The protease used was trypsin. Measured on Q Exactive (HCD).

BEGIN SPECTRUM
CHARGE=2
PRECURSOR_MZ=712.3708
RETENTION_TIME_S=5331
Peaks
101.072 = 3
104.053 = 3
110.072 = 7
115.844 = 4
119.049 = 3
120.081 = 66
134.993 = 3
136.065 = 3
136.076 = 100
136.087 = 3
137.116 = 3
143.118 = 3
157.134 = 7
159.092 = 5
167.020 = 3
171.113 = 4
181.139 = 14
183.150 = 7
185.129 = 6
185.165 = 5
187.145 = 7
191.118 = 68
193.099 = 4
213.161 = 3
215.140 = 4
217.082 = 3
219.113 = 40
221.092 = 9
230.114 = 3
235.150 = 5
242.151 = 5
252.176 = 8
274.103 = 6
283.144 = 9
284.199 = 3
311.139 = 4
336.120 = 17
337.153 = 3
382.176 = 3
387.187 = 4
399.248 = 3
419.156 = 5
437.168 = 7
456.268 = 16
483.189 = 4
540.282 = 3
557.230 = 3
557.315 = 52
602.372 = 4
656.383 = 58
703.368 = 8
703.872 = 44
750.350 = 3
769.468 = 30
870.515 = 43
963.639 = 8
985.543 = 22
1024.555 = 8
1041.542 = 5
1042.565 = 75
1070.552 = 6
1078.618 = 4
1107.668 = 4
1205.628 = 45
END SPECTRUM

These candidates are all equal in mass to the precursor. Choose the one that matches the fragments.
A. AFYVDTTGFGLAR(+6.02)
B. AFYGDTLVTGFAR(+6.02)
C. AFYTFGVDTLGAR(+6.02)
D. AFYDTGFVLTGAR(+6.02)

AFYGDTLVTGFAR(+6.02), listed as B.

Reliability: almost certain, 99%
Peaks accounted for:
136.076  imm. Y
1042.565  y10
191.118  a2
120.081  imm. F
656.383  y6
557.315  y5
1205.628  y11
870.515  y8
219.113  b2
769.468  y7
985.543  y9
336.120  int YGD
456.268  y4
181.139  y1
221.092  int YG
283.144  int FY-CO
252.176  y2
703.368  prec-H2O++
1024.555  y10-H2O
187.145  int TL-CO
437.168  int YGDT
274.103  int GDT
185.165  int LV-CO
235.150  y2-NH3
387.187  int GDTL
311.139  int FY
215.140  int TL
483.189  int FYGD
193.099  int YG-CO
382.176  b3
217.082  int DT
399.248  y3
750.350  b7-H2O
213.161  int LV